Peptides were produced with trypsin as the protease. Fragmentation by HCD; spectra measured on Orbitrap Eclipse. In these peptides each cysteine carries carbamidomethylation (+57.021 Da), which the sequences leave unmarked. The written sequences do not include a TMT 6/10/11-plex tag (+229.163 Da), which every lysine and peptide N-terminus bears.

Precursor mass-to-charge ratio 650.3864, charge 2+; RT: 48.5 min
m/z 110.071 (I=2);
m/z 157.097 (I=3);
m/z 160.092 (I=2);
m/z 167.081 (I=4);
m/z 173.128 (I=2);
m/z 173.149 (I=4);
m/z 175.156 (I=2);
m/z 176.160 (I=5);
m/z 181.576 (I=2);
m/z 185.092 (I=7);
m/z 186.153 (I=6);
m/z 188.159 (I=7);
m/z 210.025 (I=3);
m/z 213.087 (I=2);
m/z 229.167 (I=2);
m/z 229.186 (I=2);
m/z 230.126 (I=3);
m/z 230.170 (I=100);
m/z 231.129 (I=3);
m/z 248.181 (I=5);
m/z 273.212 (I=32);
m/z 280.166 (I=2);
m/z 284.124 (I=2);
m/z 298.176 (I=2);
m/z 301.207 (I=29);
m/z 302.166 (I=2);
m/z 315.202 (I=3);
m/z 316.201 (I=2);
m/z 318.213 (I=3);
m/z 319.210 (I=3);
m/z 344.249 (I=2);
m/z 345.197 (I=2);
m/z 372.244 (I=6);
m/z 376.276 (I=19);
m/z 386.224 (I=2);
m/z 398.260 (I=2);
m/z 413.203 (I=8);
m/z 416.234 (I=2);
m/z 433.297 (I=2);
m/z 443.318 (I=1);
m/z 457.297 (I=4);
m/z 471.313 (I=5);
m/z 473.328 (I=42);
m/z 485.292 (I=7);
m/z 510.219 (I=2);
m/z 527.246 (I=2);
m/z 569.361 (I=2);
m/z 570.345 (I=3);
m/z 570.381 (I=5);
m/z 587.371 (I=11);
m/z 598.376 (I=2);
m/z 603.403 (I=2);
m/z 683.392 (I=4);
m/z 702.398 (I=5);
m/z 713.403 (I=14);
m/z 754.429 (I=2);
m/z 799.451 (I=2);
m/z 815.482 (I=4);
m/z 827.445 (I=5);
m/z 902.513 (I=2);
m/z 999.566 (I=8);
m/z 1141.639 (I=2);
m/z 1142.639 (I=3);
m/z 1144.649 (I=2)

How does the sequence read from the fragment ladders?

The precursor at m/z 650.3864 with charge 2+ has a neutral mass of 1298.758 Da.

y series | from C-terminus | start H2O + H+ (19.018):
y1 376.276: +357.258 = K(+229.16)
y2 473.328: +97.052 = P
y3 587.371: +114.043 = N
y4 702.398: +115.027 = D
y5 815.482: +113.084 = L/I
y6 902.513: +87.031 = S
y7 999.566: +97.053 = P
Last y ion to MH+: 300.20 = A with the terminal +229.16

With a proton (1.007) as the starting point, the b ladder from the N-terminus reads:
b1 301.207: +300.200 = A with the terminal +229.16
b2 398.260: +97.053 = P
b3 485.292: +87.032 = S
b4 598.376: +113.084 = L/I
b5 713.403: +115.027 = D
b6 827.445: +114.042 = N
MH+ less water exceeds the last b ion by 454.31, corresponding to a mass that would fit K(+229.16) + P

APSIDNPK, calculated mass 1298.760 Da, is the peptide that was matched. Caveat: nothing in these steps tells L from I.

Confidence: 0.99
Annotation:
157.10,internal-PS-CO
167.08,internal-PS-H2O
185.09,internal-PS
230.17,cleaved tag
273.21,a1
280.17,internal-PSI-H2O
298.18,internal-PSI
301.21,b1
376.28,y1
398.26,b2
413.20,internal-PSID
457.30,a3
473.33,y2
485.29,b3
527.25,internal-PSIDN
569.36,y3-H2O
570.35,y3-NH3
570.38,a4
587.37,y3
598.38,b4
702.40,y4
713.40,b5
799.45,a6
815.48,y5
827.45,b6
902.51,y6
999.57,y7